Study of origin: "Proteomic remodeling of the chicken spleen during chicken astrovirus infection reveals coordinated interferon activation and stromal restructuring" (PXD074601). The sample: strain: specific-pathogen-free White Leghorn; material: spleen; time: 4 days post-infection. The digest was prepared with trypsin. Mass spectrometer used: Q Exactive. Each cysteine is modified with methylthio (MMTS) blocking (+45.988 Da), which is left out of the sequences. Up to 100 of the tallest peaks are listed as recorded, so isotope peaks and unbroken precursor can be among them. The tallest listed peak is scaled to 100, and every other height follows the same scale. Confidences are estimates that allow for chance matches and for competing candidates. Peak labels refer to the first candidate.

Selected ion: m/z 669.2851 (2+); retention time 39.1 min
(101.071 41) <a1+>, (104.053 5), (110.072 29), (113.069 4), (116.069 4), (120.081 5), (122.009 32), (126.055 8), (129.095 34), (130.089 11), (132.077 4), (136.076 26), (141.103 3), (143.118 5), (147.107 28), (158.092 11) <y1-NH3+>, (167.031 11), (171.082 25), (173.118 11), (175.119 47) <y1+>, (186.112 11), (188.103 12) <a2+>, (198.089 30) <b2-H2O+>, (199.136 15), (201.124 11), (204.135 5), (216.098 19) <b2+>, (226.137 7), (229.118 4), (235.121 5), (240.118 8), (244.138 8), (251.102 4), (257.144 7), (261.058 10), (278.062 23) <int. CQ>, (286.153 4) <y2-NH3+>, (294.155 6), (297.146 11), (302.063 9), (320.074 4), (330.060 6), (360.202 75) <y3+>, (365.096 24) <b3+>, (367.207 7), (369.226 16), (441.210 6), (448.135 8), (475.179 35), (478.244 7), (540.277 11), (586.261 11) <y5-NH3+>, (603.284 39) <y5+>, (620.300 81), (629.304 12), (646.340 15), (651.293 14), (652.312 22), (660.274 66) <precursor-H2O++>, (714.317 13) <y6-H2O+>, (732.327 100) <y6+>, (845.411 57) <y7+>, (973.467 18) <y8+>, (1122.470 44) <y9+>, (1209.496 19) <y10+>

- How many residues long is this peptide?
  Residue count: 11.

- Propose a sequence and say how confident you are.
  QSCQIEQDGQR
Conf.: 0.99

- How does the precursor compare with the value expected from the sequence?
  The calculated m/z equals 669.2823; accordingly, the error equals +4.2 ppm.